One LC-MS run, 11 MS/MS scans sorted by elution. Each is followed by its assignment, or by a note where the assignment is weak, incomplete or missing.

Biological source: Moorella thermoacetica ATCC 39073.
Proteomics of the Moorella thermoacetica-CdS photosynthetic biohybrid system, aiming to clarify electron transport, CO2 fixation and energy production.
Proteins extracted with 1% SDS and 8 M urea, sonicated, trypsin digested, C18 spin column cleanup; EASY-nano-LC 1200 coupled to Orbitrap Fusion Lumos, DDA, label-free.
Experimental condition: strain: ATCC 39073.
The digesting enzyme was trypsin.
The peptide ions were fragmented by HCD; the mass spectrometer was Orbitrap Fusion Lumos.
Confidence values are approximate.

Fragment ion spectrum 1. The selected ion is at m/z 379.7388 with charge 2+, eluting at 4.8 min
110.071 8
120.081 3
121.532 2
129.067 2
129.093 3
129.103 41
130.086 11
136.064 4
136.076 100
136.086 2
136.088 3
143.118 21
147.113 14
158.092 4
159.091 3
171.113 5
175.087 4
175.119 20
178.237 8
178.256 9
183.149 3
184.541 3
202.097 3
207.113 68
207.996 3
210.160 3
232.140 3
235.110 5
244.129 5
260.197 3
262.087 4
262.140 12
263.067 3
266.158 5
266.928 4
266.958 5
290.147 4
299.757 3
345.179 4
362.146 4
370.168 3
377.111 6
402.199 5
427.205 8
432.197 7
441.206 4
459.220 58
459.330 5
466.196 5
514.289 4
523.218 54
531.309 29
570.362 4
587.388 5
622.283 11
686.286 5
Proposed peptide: not identified

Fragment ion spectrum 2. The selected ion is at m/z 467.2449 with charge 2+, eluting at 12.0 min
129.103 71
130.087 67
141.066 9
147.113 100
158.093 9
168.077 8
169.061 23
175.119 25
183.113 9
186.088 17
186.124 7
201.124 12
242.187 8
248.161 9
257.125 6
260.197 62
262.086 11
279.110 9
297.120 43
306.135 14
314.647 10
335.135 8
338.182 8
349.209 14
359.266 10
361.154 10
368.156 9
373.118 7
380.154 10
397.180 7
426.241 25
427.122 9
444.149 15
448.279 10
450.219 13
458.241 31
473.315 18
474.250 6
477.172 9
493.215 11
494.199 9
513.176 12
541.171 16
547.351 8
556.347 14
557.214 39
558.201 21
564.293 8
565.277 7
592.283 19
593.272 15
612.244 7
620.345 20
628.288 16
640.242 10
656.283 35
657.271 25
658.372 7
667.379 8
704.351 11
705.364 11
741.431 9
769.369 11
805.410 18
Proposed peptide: QGQM[Oxidation]NVLK
Reliability: 90%
Elemental formula: C38H68N12O13S
Calculated mass: 932.4750 Da
Explained intensity: 58%
Bond coverage: 5 of 7
Fragment matches:
y1	147.113
y2	260.197
y3	359.266
y5	620.345
b2	186.088
y1-H2O	129.103
y1-NH3	130.087
y2-H2O	242.187
y5-CH4SO	556.347
y7-CH4SO	741.431
b2-H2O	168.077
b2-NH3	169.061
b3-NH3	297.120
b5-H2O	557.214
b5-NH3	558.201
b6-H2O	656.283
b6-NH3	657.271
b7-H2O	769.369
a2	158.093
precursor-H2O(2+)	458.241
internal M[Oxidation]N	262.086
internal M[Oxidation]NV	361.154

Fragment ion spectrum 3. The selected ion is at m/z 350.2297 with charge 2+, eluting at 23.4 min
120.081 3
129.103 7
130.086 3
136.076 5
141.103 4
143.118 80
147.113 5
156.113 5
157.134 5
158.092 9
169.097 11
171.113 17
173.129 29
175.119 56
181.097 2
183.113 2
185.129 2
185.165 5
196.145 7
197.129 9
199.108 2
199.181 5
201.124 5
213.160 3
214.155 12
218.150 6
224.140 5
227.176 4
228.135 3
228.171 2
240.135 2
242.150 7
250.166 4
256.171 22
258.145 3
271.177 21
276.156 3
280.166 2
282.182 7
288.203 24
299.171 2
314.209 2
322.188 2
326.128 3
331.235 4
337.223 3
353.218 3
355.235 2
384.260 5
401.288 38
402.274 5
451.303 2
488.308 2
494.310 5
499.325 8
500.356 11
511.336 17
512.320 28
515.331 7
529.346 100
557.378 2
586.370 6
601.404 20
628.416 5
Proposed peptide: unidentified

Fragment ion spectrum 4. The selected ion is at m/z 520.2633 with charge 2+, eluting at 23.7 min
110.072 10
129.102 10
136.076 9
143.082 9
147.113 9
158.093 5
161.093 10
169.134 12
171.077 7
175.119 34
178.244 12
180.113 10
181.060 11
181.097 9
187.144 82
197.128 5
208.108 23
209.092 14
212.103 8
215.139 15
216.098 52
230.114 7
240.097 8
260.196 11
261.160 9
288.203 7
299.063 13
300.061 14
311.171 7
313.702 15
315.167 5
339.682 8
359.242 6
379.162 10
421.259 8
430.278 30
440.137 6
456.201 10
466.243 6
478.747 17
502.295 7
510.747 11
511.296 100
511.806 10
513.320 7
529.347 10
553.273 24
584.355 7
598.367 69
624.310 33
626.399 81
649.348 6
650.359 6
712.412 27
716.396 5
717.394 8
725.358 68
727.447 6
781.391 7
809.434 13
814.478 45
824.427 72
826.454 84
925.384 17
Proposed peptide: SQVTASFGSR
Reliability: 95%
Elemental formula: C43H70N14O16
Calculated mass: 1038.5094 Da
Explained intensity: 24%
Bond coverage: 6 of 9
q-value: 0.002
Fragment matches:
y1	175.119
y4	466.243
y5	553.273
y6	624.310
y7	725.358
y8	824.427
b2	216.098
b3	315.167
y1-NH3	158.093
internal SFGS	379.162
Likely co-fragmented peptide: QPSTPVGVVR (2+, m/z 520.30): y4 430.278, y5 529.347, y6 626.399, y7 727.447, y8 814.478

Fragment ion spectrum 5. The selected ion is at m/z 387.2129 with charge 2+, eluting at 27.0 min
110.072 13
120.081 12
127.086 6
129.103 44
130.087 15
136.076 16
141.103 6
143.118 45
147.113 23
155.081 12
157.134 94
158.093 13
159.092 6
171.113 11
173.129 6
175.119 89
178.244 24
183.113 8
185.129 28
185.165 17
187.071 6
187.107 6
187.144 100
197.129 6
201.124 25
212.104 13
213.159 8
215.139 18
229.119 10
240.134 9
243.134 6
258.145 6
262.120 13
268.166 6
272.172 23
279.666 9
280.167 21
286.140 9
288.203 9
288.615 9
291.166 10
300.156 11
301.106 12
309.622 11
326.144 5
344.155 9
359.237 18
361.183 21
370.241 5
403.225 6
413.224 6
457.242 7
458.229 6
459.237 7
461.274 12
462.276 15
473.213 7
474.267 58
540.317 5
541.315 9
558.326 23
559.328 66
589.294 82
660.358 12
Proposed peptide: AIDLGER
Reliability: 35%
Alternatives: ALDLGER (prob. 20%); another sequence or form (prob. 45%)
The sequence fits with Ile and with Leu.
Fragment matches, assuming the first:
y1	175.119
y3	361.183
y4	474.267
y5	589.294
b2	185.129
b3	300.156
y1-NH3	158.093
y3-NH3	344.155
y4-NH3	457.242
a2	157.134
internal DLG	286.140

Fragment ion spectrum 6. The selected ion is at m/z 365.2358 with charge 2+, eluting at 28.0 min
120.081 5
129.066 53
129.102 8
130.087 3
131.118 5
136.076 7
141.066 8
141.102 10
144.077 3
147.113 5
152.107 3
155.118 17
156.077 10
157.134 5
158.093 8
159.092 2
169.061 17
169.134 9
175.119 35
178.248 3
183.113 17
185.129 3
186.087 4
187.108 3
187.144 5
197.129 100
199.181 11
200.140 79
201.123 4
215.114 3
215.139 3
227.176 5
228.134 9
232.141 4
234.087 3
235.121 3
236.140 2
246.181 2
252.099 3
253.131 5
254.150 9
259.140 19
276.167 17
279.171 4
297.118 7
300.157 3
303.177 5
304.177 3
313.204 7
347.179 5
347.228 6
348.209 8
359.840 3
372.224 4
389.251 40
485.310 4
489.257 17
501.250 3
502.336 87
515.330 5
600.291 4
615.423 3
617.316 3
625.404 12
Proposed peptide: GVAIITR
Reliability: 55%
Alternatives: another sequence or form (prob. 45%)
Fragment matches:
y1	175.119
y2	276.167
y3	389.251
y4	502.336
b3	228.134
y1-NH3	158.093
y2-NH3	259.140
y3-NH3	372.224
y4-NH3	485.310
a2	129.102
a3	200.140
internal AI-CO	157.134
internal AI	185.129
internal IT-CO	187.144
internal IT-H2O	197.129
internal II-CO	199.181
internal IT	215.139
internal II	227.176

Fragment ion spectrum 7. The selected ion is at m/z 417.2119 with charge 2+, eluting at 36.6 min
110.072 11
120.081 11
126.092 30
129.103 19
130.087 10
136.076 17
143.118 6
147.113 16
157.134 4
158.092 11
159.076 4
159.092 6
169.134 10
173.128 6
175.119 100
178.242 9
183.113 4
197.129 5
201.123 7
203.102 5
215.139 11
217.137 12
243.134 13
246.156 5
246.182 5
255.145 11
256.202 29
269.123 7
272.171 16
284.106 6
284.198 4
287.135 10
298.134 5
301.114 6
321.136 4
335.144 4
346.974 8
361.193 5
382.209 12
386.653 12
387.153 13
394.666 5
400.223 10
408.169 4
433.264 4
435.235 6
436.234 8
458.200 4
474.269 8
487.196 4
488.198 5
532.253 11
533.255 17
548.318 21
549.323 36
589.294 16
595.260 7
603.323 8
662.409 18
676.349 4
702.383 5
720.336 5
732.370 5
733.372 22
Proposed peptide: LMDLADR
Reliability: 50%
Alternatives: MLDDLAR (prob. 25%); another sequence or form (prob. 25%)
The fragments do not clearly separate these candidates.
Fragment matches, assuming the first:
y1	175.119
y4	474.269
y5	589.294
y6	720.336
y1-NH3	158.092
a2	217.137

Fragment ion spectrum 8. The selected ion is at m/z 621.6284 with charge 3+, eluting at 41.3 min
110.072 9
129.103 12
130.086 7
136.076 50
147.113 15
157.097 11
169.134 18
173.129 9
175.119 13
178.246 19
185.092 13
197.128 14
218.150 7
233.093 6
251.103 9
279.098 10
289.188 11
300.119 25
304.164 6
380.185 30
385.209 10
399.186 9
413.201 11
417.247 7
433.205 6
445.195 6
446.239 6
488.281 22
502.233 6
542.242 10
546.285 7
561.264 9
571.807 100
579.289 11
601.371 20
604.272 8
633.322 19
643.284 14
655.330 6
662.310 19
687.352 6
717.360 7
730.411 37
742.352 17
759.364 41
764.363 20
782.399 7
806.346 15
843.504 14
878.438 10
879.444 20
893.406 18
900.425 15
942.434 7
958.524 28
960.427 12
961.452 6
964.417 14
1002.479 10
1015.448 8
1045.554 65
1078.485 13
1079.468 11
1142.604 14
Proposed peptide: no peptide assigned
A peptide near this m/z would explain some peaks: VPSDIEIAQAAK (2+, m/z 621.34): y1 147.113, b2 197.128, y2 218.150, y3 289.188, b4 399.186, y4 417.247, y5 488.281, y6 601.371, y7 730.411, y9 958.524, y10 1045.554, y11 1142.604

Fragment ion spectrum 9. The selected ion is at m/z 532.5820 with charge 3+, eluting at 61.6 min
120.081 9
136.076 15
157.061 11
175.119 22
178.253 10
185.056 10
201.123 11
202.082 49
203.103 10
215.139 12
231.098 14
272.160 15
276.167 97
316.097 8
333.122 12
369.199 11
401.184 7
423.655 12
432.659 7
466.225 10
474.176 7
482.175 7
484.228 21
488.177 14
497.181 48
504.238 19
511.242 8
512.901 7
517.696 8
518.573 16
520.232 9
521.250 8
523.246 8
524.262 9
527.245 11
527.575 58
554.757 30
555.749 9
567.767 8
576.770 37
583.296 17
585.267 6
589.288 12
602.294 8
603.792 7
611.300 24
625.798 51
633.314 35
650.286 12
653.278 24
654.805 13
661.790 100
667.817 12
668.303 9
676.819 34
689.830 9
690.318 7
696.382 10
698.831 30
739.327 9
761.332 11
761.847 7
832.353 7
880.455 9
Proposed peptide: not identified

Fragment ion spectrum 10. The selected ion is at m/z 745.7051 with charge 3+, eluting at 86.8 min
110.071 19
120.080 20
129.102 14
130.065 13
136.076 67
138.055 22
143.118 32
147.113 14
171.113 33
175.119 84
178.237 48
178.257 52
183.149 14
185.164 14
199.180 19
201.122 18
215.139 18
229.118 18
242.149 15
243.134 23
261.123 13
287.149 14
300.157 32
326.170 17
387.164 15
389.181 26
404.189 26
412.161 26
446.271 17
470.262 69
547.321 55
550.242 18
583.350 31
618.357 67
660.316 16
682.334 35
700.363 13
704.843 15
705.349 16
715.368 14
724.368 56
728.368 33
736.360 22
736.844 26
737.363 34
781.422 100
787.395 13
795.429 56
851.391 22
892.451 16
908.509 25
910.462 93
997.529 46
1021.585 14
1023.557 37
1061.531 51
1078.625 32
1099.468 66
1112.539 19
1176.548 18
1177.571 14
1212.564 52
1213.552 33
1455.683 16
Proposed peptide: AM[Oxidation]EIVHSEGELLEYATTAVR
Reliability: 90%
Elemental formula: C96H155N25O34S
Calculated mass: 2234.0889 Da
Explained intensity: 39%
Bond coverage: 8 of 19
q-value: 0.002
Fragment matches:
y1	175.119
y4	446.271
y5	547.321
y6	618.357
y7	781.422
y8	910.462
y9	1023.557
b10	1099.468
b10(2+)	550.242
b11	1212.564
y8-H2O	892.451
precursor-CH4SO(3+)	724.368
internal GEL	300.157
imm. H	110.071
imm. Y	136.076

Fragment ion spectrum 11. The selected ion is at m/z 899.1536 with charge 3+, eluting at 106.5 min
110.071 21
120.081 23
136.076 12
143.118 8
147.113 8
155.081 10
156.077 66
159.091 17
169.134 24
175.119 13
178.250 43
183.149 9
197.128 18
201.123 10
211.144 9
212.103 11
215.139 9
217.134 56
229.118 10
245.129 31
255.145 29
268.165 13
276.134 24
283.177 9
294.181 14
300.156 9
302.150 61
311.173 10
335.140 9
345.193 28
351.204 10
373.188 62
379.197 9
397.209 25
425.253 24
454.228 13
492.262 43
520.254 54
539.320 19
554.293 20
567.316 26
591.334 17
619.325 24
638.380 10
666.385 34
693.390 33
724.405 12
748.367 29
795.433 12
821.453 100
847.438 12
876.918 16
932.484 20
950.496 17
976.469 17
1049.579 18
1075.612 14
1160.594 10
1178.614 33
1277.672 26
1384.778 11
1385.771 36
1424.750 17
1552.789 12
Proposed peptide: unassigned